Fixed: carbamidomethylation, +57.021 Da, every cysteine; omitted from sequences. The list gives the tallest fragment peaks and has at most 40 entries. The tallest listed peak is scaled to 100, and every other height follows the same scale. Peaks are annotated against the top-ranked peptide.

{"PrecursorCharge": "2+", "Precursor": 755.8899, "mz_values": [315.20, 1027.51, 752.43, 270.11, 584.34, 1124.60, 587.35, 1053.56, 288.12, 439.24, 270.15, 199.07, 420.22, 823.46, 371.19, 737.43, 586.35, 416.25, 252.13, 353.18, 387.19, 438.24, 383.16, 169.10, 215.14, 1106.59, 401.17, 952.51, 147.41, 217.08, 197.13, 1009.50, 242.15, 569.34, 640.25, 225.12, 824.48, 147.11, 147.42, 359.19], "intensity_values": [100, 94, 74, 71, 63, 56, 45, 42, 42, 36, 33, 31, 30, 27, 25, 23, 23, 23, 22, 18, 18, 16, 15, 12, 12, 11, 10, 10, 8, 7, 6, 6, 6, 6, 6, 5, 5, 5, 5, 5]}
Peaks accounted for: 147.11 -> y1 +K, 315.20 -> y3 +PA, 416.25 -> y4 +T, 584.34 -> y6 +PA, 752.43 -> y8 +PA, 823.46 -> y9 +A, 952.51 -> y10 +E, 1053.56 -> y11 +T, 1124.60 -> y12 +A, 217.08 -> b2 +DT, 288.12 -> b3 +A, 387.19 -> b4 +V, 1106.59 -> y12-18, 199.07 -> b2-18, 270.11 -> b3-18, 359.19 -> a4, 169.10 -> AP internal, 242.15 -> AVA internal, 252.13 -> PAT-18 internal, 270.15 -> PAT internal, 438.24 -> PAPAT internal
Rank 1: DTAVATEAPAPATPAK 0.99
Modified residues: none; Monoisotopic mass: 1509.7675 Da; Explained intensity: 64%; Backbone bonds with an ion: 11 of 15; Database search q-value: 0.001

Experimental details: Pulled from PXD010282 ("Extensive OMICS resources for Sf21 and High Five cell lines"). Species in the dataset: Spodoptera frugiperda and Trichoplusia ni. The sample: strain: High Five; material: cells; extract: tryptic peptides, high pH reversed-phase prefractionated; method: MaxQuant Andromeda peak list, HCD FTMS. For digestion, trypsin was used. Note that fragments of known charge are reported as if singly charged.